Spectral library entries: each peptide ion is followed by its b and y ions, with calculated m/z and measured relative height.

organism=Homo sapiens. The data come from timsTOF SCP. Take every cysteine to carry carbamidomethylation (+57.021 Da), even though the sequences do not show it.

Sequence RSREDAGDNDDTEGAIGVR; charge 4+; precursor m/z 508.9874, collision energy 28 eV
peak 322.659 I=58 b5++ | peak 331.209 I=60 y3
peak 358.178 I=46 b6++ | peak 386.688 I=52 b7++
peak 400.242 I=35 b3 | peak 444.202 I=43 b8++
peak 444.293 I=98 y4 | peak 501.223 I=100 b9++
peak 515.330 I=35 y5 | peak 558.737 I=88 b10++
peak 572.352 I=68 y6 | peak 616.250 I=79 b11++
peak 644.311 I=27 b5 | peak 666.774 I=39 b12++
peak 701.394 I=49 y7 | peak 731.295 I=41 b13++
peak 759.806 I=59 b14++ | peak 795.325 I=62 b15++
peak 802.442 I=44 y8 | peak 887.397 I=43 b8
peak 917.469 I=40 y9

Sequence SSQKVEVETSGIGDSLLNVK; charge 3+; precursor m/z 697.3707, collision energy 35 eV
peak 360.224 I=80 y3 | peak 444.227 I=100 b8++
peak 473.308 I=63 y4 | peak 508.293 I=70 y10++
peak 659.336 I=85 b6 | peak 673.424 I=32 y6
peak 758.404 I=63 b7 | peak 788.451 I=64 y7
peak 845.473 I=52 y8 | peak 887.447 I=37 b8
peak 958.557 I=56 y9 | peak 988.495 I=47 b9
peak 1132.548 I=65 b11

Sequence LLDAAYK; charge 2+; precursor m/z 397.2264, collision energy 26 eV
peak 227.175 I=40 b2 | peak 310.176 I=49 y2
peak 452.250 I=31 y4 | peak 567.277 I=100 y5
peak 647.340 I=20 b6 | peak 680.361 I=100 y6

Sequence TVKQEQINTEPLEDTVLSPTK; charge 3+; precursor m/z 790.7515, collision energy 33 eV
peak 248.160 I=38 y2 | peak 329.218 I=27 b3
peak 345.213 I=55 y3 | peak 357.693 I=38 b6++
peak 414.235 I=28 b7++ | peak 432.245 I=100 y4
peak 471.256 I=94 b8++ | peak 521.780 I=31 b9++
peak 545.329 I=47 y5 | peak 551.803 I=30 y10++
peak 586.301 I=73 b10++ | peak 586.320 I=13 b5
peak 600.330 I=97 y11++ | peak 634.828 I=50 b11++
peak 644.398 I=38 y6 | peak 664.851 I=35 y12++
peak 691.370 I=58 b12++ | peak 714.378 I=25 b6
peak 715.375 I=45 y13++ | peak 745.445 I=17 y7
peak 755.891 I=33 b13++ | peak 813.404 I=23 b14++
peak 827.462 I=69 b7 | peak 828.938 I=60 y15++
peak 860.472 I=35 y8 | peak 892.967 I=27 y16++
peak 913.463 I=49 b16++ | peak 941.505 I=9 b8
peak 970.005 I=34 b17++ | peak 989.515 I=38 y9
peak 1042.553 I=30 b9 | peak 1085.566 I=73 y19++
peak 1102.599 I=25 y10 | peak 1171.595 I=24 b10
peak 1199.652 I=31 y11 | peak 1328.694 I=50 y12

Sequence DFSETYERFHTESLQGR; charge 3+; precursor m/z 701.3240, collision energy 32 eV
peak 263.103 I=57 b2 | peak 360.199 I=42 y3
peak 395.706 I=69 y7++ | peak 464.236 I=59 y8++
peak 479.177 I=34 b4 | peak 580.225 I=36 b5
peak 689.358 I=48 y6 | peak 707.307 I=100 b11++
peak 761.873 I=57 y12++ | peak 790.405 I=14 y7
peak 812.397 I=55 y13++ | peak 815.344 I=31 b13++
peak 876.919 I=43 y14++ | peak 920.435 I=61 y15++
peak 935.916 I=38 b15++

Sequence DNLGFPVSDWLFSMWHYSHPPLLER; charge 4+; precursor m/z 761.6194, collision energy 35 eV
peak 230.077 I=100 b2 | peak 400.183 I=57 b4
peak 547.251 I=58 b5 | peak 826.904 I=69 y13++
peak 900.438 I=76 y14++ | peak 1107.533 I=38 y17++

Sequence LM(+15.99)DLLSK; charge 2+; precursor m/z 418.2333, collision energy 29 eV
peak 234.145 I=69 y2 | peak 347.229 I=51 y3
peak 376.154 I=62 b3 | peak 489.238 I=57 b4
peak 575.340 I=100 y5 | peak 722.375 I=41 y6

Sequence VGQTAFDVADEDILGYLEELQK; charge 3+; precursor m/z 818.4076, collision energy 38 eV
peak 386.203 I=25 b4 | peak 388.255 I=28 y3
peak 457.241 I=50 b5 | peak 461.748 I=25 y7++
peak 490.258 I=38 y8++ | peak 517.298 I=35 y4
peak 546.800 I=44 y9++ | peak 603.342 I=45 y10++
peak 604.309 I=28 b6 | peak 646.341 I=46 y5
peak 719.336 I=57 b7 | peak 759.425 I=62 y6
peak 818.404 I=24 b8 | peak 818.409 I=50 y14++
peak 889.441 I=22 b9 | peak 922.488 I=38 y7
peak 979.509 I=100 y8 | peak 1004.468 I=20 b10
peak 1092.594 I=25 y9 | peak 1205.678 I=12 y10
peak 1248.538 I=48 b12 | peak 1361.622 I=18 b13

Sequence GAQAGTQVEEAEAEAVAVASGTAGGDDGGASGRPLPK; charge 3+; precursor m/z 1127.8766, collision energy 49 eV
peak 257.124 I=59 b3 | peak 328.162 I=75 b4
peak 385.183 I=31 b5 | peak 454.302 I=45 y4
peak 470.272 I=46 y10++ | peak 486.231 I=42 b6
peak 527.786 I=97 y11++ | peak 614.289 I=100 b7
peak 713.358 I=37 b8 | peak 754.457 I=42 y7
peak 842.400 I=28 b9 | peak 885.442 I=48 y20++
peak 920.961 I=62 y21++ | peak 1006.014 I=50 y23++
peak 1042.480 I=11 b11 | peak 1169.591 I=37 y12
peak 1206.094 I=38 y27++ | peak 1270.615 I=48 y28++
peak 1335.136 I=24 y29++ | peak 1384.670 I=33 y30++

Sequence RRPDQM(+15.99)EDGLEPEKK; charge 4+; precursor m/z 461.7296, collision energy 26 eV
peak 275.208 I=59 y2 | peak 327.178 I=55 b5++
peak 400.695 I=70 b6++ | peak 404.250 I=48 y3
peak 501.303 I=97 y4 | peak 522.730 I=66 b8++
peak 525.289 I=53 b4 | peak 551.241 I=100 b9++
peak 607.783 I=67 b10++ | peak 630.346 I=20 y5
peak 672.304 I=43 b11++ | peak 743.430 I=49 y6
peak 800.451 I=19 y7 | peak 915.478 I=26 y8

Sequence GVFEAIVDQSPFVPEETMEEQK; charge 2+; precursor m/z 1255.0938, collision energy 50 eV
peak 275.171 I=63 y2 | peak 433.208 I=61 b4
peak 504.245 I=48 b5 | peak 533.257 I=40 y4
peak 617.329 I=100 b6 | peak 716.398 I=53 b7
peak 765.345 I=50 y6 | peak 831.425 I=64 b8
peak 894.387 I=34 y7 | peak 959.483 I=50 b9
peak 1046.515 I=15 b10 | peak 1120.483 I=50 y9
peak 1366.620 I=10 y11

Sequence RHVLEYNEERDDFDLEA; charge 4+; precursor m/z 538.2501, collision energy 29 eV
peak 393.236 I=59 b3 | peak 399.716 I=100 b6++
peak 447.209 I=57 y4 | peak 456.738 I=85 b7++
peak 506.320 I=47 b4 | peak 585.781 I=66 b9++
peak 635.362 I=65 b5 | peak 852.392 I=58 b13++
peak 909.906 I=59 b14++

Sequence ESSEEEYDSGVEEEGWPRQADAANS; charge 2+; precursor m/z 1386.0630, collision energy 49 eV
peak 362.167 I=14 y4 | peak 477.194 I=70 y5
peak 548.231 I=57 y6 | peak 676.290 I=36 y7
peak 691.242 I=51 b6 | peak 832.391 I=100 y8
peak 854.305 I=18 b7 | peak 929.444 I=41 y9
peak 969.332 I=70 b8 | peak 1172.544 I=35 y11
peak 1212.454 I=22 b11